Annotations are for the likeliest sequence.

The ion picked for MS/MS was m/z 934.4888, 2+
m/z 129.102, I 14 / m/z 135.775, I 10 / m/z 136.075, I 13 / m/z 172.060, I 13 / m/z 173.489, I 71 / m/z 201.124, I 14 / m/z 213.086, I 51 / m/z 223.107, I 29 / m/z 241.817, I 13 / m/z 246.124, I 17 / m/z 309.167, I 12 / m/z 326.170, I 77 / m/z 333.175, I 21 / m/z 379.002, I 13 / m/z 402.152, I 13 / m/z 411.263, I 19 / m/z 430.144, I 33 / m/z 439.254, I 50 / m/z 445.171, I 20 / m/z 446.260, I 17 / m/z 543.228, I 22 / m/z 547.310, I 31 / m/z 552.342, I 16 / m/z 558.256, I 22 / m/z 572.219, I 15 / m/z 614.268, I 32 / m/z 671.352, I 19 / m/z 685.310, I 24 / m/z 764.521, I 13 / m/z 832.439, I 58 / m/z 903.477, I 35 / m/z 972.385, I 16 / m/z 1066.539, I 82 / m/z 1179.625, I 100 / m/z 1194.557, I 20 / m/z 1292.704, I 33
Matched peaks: 129.10 (y1-H2O+); 136.08 (Imm-Y); 201.12 (internal VT); 213.09 (internal PD); 223.11 (a2+); 326.17 (internal PDL); 333.18 (y3+); 439.25 (internal PDLI); 445.17 (b4-H2O+); 446.26 (y4+); 547.31 (y5+); 552.34 (internal PDLII); 558.26 (b5-H2O+); 832.44 (y8+); 903.48 (y9+); 1066.54 (y10+); 1179.63 (y11+); 1292.70 (y12+)
Best candidate: SYPDLIIYAGEVTLGEK
Confidence: 0.99
Modifications: none | Formula: C86H134N18O28 | Calculated mass: 1866.9615 Da | Precursor mass error: +0.8 ppm | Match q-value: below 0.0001 | Precursor neutral mass: 1866.963 Da | Order not shown by the fragments: S1-L5, G10-V12, G15-K17

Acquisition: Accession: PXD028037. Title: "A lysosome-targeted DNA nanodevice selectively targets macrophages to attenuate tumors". Origin (species): Mus musculus. Cells lysed in 4% sodium deoxycholate, reduced with DTT, alkylated with iodoacetamide, trypsin digested overnight, SDC removed by TFA precipitation, desalted on Oasis HLB µElution plate; LC-MS/MS on Orbitrap Fusion Lumos. The protein sample was treated with trypsin for digestion. Instrument = Orbitrap Fusion Lumos; fragmentation = HCD.